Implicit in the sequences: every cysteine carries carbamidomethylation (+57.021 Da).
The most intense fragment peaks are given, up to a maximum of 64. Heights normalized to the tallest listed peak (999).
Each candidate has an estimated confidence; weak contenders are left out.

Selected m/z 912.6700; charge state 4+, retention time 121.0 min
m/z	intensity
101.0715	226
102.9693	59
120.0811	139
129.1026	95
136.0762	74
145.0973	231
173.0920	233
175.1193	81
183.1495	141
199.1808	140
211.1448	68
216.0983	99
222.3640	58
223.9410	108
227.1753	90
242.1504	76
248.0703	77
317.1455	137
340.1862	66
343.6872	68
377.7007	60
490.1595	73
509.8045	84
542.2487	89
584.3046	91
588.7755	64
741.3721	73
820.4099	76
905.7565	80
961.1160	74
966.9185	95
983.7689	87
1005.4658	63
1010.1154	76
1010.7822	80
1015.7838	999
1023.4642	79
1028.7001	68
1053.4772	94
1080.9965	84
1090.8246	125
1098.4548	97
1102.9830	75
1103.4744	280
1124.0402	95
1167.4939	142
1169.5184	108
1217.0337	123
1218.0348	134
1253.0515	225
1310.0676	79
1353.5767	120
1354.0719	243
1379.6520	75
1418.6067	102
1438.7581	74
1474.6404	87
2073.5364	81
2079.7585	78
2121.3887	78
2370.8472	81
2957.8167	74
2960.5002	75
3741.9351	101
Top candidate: TATSQLPLESDAVECLNYQHYKGSDFDCELR picked at isotope +1 (confidence 40%); or TATSQLPLESDAVECLN[Deamidated]YQHYKGSDFDCELR (confidence 25%); or TATSQLPLESDAVECLNYQ[Deamidated]HYKGSDFDCELR (confidence 20%)
Protein match: Heterogeneous nuclear ribonucleoprotein K (HNRNPK, P61978)
Protein positions: 118-148
Taxon: Homo sapiens
Precursor neutral mass: 3646.651 Da (M+1 peak)
Fragment ions (first sequence): 1015.7838 [y25^3], 1354.0719 [y22^2 13C], 173.0920 [b2], 145.0973 [a2], 101.0715 [imm(Q)], 1167.4939 [y18^2], 120.0811 [imm(F)], 317.1455 [int TSQ], 1217.0337 [y19^2], 1353.5767 [y22^2], 1098.4548 [y9], 1053.4772 [y26^3], 584.3046 [b6-H2O], 542.2487 [int PLESD], 1474.6404 [y24^2], 175.1193 [y1], 1310.0676 [y21^2], 1102.9830 [y17^2], 136.0762 [imm(Y)], 340.1862 [int PLE]

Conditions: Material from Homo sapiens was analysed. Recorded for this sample: strain: K562; material: nuclear fraction; extract: total protein; method: nanoLC-MS/MS Q Exactive Plus, data-dependent. Ions fragmented via HCD.